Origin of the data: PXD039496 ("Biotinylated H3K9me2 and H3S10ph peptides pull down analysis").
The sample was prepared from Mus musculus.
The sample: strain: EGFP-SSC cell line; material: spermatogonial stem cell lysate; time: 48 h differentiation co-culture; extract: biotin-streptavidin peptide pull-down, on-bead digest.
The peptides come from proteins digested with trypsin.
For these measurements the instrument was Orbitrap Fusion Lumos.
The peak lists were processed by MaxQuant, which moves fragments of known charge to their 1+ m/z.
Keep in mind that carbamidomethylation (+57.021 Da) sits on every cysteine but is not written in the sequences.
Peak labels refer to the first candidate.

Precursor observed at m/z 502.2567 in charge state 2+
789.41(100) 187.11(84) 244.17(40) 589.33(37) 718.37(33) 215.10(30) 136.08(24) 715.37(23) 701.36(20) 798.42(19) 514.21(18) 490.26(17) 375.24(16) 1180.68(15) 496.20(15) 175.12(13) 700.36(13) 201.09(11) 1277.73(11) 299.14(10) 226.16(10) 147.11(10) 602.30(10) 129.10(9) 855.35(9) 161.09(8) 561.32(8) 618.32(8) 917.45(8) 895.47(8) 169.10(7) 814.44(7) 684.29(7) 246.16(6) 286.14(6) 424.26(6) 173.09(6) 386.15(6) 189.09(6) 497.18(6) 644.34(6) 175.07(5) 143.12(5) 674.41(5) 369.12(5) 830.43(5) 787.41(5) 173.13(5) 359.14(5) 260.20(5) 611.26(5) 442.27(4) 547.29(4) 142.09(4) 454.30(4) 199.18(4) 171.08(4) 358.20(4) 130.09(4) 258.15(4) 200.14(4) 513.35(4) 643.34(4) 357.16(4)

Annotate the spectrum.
{"175.12": "y1", "375.24": "y3", "490.26": "y4", "589.33": "y5", "718.37": "y6", "789.41": "y7", "215.10": "b2", "286.14": "b3", "700.36": "y6-H2O", "187.11": "a2", "258.15": "a3", "173.09": "int AE-CO", "201.09": "int AE"}

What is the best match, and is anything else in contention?
VDAEVDVTR 99%

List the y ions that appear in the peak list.
y1, y3, y4, y5, y6 and y7.

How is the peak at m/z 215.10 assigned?
That peak, m/z 215.10, is b2: the first 2 residues (VD), charge 1+.

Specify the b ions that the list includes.
b2 and b3.